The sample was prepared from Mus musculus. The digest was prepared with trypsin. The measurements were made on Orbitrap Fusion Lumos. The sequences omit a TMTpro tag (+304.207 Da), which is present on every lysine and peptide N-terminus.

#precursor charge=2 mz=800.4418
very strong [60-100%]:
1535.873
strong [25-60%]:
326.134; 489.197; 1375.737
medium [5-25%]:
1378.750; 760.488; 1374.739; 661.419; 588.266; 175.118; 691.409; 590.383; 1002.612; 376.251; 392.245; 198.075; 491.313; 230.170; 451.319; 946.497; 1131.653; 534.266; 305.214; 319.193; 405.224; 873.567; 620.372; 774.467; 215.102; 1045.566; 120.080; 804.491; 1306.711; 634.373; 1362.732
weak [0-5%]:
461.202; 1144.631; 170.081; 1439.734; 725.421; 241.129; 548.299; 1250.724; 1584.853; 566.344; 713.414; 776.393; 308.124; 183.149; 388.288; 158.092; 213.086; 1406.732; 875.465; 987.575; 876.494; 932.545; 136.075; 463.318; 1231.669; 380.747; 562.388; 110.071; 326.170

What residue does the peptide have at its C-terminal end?
Arginine (R).

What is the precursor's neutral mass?
With 1.00728 as the proton mass, (m/z − 1.00728) × 2 = 1598.869 Da.

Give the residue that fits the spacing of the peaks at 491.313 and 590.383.
A difference of 99.070 is observed; it matches valine (V), residue mass 99.068.

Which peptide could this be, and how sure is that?
SVVAVLEEFM(ox)R (99%)

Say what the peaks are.
- 175.118: y1
- 392.245: b1
- 491.313: b2
- 590.383: b3
- 661.419: b4
- 760.488: b5
- 873.567: b6
- 1002.612: b7
- 1131.653: b8
- 158.092: y1-NH3
- 405.224: y3-CH4SO
- 534.266: y4-CH4SO
- 776.393: y6-CH4SO
- 875.465: y7-CH4SO
- 946.497: y8-CH4SO
- 1045.566: y9-CH4SO
- 1144.631: y10-CH4SO
- 463.318: a2
- 562.388: a3
- 120.080: immonium F
- 305.214: whole tag

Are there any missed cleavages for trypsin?
No.

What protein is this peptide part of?
Protein Njmu-R1 (Q9CYI0), residues 379 to 389; it is shared, with other genes numbering 1.

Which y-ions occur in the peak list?
y1.

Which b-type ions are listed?
b1, b2, b3, b4, b5, b6, b7 and b8.